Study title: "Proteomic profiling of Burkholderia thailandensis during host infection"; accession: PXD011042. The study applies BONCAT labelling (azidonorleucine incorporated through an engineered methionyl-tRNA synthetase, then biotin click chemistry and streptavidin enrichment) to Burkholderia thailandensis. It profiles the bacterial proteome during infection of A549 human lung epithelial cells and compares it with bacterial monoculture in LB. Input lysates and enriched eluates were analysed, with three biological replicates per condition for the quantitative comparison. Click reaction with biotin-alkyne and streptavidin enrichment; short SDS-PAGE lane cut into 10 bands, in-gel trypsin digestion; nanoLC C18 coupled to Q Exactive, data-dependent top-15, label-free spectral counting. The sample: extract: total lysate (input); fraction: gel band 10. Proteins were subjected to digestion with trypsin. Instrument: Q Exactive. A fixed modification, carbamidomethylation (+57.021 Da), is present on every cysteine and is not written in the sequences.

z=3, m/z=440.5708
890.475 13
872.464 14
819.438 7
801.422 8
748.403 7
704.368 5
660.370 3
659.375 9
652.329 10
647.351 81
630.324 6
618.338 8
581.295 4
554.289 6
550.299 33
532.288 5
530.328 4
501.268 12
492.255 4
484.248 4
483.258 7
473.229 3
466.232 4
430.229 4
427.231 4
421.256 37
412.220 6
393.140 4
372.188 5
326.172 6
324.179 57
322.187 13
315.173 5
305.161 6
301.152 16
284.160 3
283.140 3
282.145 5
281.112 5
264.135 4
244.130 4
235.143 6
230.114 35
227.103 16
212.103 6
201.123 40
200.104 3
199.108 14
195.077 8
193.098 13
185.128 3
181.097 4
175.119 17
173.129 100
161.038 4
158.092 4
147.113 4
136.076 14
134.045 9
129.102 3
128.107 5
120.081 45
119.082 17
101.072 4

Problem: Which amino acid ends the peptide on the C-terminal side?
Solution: The residue is arginine (R).

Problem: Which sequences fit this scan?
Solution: SITQAATPEVFR
Probability correct: 99%

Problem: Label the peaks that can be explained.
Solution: 173.129 [a2+], 647.351 [y5+], 324.179 [y5++], 120.081 [immonium F], 201.123 [b2+], 421.256 [y3+], 230.114 [internal TQ], 550.299 [y4+], 175.119 [y1+], 227.103 [internal PE], 301.152 [internal TQA], 872.464 [y8-H2O+], 199.108 [internal TP], 890.475 [y8+], 322.187 [y2+], 501.268 [b5+], 801.422 [y7-H2O+], 748.403 [y6+], 819.438 [y7+], 483.258 [b5-H2O+], 305.161 [y2-NH3+], 412.220 [b4-H2O+], 212.103 [internal TQ-H2O], 326.172 [internal PEV], 554.289 [b6-H2O+], 630.324 [y5-NH3+], 372.188 [internal TQAA], 315.173 [y5-H2O++], 532.288 [y4-H2O+], 181.097 [internal TP-H2O], 158.092 [y1-NH3+], 244.130 [internal AAT], 101.072 [immonium Q], 430.229 [b4+], 283.140 [internal TQA-H2O], 284.160 [b3-H2O+], 200.104 [internal QA]

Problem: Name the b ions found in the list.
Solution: b2, b4 and b5.

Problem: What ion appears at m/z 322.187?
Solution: m/z: 322.187 | Ion: y2+ | Description: the last 2 residues (FR), charge 1+

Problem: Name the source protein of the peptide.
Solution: Glycine zipper 2TM domain protein (C7S16_2193, A0AAW9CUR4, Burkholderia thailandensis), residues 128 to 139.